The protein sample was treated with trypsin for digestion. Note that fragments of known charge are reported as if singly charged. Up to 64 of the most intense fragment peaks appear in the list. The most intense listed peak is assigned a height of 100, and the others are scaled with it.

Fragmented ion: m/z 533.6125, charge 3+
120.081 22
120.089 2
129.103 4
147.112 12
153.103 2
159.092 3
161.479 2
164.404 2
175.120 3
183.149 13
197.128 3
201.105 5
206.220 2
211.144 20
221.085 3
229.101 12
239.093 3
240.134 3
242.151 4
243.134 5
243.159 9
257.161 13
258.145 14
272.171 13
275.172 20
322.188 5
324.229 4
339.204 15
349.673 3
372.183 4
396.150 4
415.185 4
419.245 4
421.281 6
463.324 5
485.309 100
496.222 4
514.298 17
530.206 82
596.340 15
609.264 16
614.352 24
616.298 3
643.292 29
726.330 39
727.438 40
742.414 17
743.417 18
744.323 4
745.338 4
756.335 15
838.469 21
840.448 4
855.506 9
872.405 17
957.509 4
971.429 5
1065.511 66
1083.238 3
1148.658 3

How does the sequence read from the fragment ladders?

The precursor, m/z 533.6125 with charge state 3+, has neutral mass 1597.816 Da.

y ladder, read from the C-terminal end, beginning with water plus a proton (19.018):
y1 147.112: +128.094 = K
y2 275.172: +128.060 = Q
y4 485.309: +210.137 = maybe L/I + P; order not shown
y5 614.352: +129.043 = E
y6 727.438: +113.086 = L/I
y7 855.506: +128.068 = Q
Beyond the last y ion, up to the whole peptide (MH+): 743.32 = an open gap

b series | from N-terminus | start H+ (1.007):
b2 229.101: +228.094 = maybe D + L/I, or E + V, or M + P, or N + N; order not shown
b3 415.185: +186.084 = W
b4 530.206: +115.021 = D
b5 643.292: +113.086 = L/I
b7 872.405: +229.113 = maybe Q + T; order not shown

Given the precursor mass, the b ion at 643.292 and the y ion at 855.506 break bonds that are 101.03 apart: T

What the steps support is [228.094 Da]WDLTQLE[210.137 Da]QK; they leave the rest open. Each L may be isoleucine.

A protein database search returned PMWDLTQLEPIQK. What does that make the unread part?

228.094 Da is PM, whose residues add up to 228.093.
210.137 Da is PI, whose residues add up to 210.137.
Calculated mass 1597.817 Da; observed 1597.816 Da.

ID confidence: near certain
Peak identities:
y1 147.11
y2 275.17
y4 485.31
y4++ 243.16
y5 614.35
y6 727.44
y7 855.51
b2 229.10
b3 415.19
b4 530.21
b5 643.29
b7 872.41
y1-H2O 129.10
y2-H2O 257.16
y2-NH3 258.15
y5-H2O 596.34
y7-NH3 838.47
y7-H2O++ 419.25
b6-H2O 726.33
a2 201.11
internal-PI-CO 183.15
internal-PI 211.14
internal-QL 242.15
internal-LE 243.13
internal-PIQ 339.20
imm W 159.09